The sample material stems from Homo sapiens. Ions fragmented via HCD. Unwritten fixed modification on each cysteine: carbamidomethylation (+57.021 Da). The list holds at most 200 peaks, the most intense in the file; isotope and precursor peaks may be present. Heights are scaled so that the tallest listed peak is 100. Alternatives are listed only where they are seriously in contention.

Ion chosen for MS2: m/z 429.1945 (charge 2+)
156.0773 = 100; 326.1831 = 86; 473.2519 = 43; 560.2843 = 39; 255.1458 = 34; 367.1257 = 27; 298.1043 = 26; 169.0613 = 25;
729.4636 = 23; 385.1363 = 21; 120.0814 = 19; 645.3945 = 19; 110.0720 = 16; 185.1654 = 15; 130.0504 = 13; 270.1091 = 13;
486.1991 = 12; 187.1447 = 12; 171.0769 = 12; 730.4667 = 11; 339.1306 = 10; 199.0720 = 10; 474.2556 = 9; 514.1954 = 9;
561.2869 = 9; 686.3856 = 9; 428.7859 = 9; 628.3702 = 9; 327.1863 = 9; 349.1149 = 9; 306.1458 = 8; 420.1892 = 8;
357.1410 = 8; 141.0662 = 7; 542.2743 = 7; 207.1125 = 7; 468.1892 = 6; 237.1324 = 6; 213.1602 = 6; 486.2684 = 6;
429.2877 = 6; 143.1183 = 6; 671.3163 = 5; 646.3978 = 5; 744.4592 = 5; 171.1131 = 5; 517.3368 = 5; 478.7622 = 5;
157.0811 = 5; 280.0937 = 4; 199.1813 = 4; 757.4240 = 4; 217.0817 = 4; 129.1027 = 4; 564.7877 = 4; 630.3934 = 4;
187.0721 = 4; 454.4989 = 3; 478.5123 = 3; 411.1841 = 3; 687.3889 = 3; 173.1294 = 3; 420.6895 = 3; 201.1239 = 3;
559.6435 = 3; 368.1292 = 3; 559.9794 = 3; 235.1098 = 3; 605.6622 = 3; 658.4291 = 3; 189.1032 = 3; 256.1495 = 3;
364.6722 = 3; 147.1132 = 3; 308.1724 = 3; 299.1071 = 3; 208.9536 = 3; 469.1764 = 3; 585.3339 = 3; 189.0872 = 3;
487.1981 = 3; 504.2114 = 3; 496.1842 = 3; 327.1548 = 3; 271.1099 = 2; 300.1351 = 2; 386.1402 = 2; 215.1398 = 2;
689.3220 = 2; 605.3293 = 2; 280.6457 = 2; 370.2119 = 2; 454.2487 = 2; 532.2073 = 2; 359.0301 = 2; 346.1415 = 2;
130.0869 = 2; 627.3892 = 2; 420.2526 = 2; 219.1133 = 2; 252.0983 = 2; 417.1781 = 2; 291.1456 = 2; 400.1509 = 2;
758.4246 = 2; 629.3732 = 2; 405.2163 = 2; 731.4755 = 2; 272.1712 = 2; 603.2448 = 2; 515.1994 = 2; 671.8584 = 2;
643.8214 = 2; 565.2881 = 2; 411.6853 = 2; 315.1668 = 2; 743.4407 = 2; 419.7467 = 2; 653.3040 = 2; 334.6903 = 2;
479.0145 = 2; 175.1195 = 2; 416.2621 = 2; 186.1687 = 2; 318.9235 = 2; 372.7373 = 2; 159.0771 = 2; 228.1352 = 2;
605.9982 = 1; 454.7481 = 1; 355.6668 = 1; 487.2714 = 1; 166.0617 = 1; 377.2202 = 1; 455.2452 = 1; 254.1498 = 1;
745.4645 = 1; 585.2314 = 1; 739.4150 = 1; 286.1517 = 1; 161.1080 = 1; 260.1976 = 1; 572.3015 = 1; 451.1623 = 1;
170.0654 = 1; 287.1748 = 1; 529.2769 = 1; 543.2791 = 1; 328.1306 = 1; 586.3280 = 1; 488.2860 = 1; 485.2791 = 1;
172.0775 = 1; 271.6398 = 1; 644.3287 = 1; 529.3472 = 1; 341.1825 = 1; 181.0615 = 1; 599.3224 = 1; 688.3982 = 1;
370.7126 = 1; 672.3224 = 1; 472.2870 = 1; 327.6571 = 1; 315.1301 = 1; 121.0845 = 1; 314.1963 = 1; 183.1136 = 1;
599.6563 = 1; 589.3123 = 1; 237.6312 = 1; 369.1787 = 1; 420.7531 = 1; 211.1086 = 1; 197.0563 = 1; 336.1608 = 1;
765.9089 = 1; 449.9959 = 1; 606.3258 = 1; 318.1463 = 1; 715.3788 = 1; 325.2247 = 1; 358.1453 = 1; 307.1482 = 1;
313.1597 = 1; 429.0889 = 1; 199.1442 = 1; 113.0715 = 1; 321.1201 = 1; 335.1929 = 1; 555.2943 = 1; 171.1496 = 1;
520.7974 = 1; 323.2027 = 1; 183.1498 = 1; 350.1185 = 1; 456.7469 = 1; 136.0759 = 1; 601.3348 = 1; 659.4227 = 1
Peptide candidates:
- (pyro)-QGESFAVH	99%
PTMs: cyclisation to pyroglutamate on the N-terminus
Explained intensity: 60%
Protein match: WD repeat-containing protein 20 (WDR20, Q8TBZ3)
Location: 195-202
Taxon: Homo sapiens
Observed mass: 856.374 Da
Residues the ladder does not order: Q1-G2
Ions assigned: 156.0773 is y1 | 255.1458 is y2 | 326.1831 is y3 | 473.2519 is y4 | 237.1324 is y4++ | 560.2843 is y5 | 280.6457 is y5++ | 689.3220 is y6 | 169.0613 is b2 | 298.1043 is b3 | 385.1363 is b4 | 532.2073 is b5 | 603.2448 is b6 | 308.1724 is y3-H2O | 542.2743 is y5-H2O | 271.6398 is y5-H2O++ | 671.3163 is y6-H2O | 336.1608 is y6-H2O++ | 364.6722 is y7-H2O++ | 280.0937 is b3-H2O | 367.1257 is b4-H2O | 514.1954 is b5-H2O | 585.2314 is b6-H2O | 141.0662 is a2 | 270.1091 is a3 | 357.1410 is a4 | 504.2114 is a5 | 420.1892 is p-H2O++ | 143.1183 is int. AV-CO | 159.0771 is int. GE-CO | 171.1131 is int. AV | 187.0721 is int. GE | 189.0872 is int. ES-CO | 199.0720 is int. ES-H2O | 207.1125 is int. SF-CO | 217.0817 is int. ES | 219.1133 is int. FA | 235.1098 is int. SF | 306.1458 is int. SFA | 405.2163 is int. SFAV | 110.0720 is imm(H) | 120.0814 is imm(F) | 121.0845 is imm(F) iso1 | 157.0811 is y1 iso1 | 170.0654 is b2 iso1 | 237.6312 is y4++ iso1 | 256.1495 is y2 iso1 | 271.1099 is a3 iso1 | 299.1071 is b3 iso1 | 307.1482 is int. SFA iso1 | 327.1863 is y3 iso1 | 358.1453 is a4 iso1 | 368.1292 is b4-H2O iso1 | 386.1402 is b4 iso1 | 420.6895 is p-H2O++ iso1 | 474.2556 is y4 iso1 | 515.1994 is b5-H2O iso1 | 543.2791 is y5-H2O iso1 | 561.2869 is y5 iso1 | 672.3224 is y6-H2O iso1